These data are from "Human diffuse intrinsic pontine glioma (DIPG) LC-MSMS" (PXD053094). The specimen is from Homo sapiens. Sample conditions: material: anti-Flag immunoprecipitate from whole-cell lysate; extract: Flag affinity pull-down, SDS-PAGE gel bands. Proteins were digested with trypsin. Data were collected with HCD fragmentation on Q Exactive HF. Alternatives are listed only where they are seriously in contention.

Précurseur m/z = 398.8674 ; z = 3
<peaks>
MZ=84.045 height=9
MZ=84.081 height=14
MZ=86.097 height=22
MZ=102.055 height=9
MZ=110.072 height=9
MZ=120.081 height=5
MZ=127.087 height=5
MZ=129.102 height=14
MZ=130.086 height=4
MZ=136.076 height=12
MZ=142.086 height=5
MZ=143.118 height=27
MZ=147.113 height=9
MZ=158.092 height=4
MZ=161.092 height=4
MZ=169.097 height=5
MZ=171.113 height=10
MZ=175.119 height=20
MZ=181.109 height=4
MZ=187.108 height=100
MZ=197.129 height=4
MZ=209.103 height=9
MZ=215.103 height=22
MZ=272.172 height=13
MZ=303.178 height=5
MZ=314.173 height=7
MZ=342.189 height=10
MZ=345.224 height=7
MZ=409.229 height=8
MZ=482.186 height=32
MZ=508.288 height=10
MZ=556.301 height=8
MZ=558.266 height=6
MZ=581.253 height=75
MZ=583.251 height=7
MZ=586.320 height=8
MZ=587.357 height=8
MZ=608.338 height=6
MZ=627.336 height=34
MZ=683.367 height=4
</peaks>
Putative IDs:
* SRANEEYGLR | 90%
Elemental formula: C49H79N17O18; Intensity explained: 17%; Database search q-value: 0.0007; Taxon: Homo sapiens; Neutral mass: 1193.580 Da; Stretches of unproven order: S1-A3, N4-E5, G8-L9
Fragment ions: [(84.045, "E-H2O immonium"), (86.097, "L/I immonium"), (102.055, "E immonium"), (136.076, "Y immonium"), (158.092, "b3++"), (175.119, "y1+"), (345.224, "y3+"), (508.288, "y4+"), (558.266, "b5+")]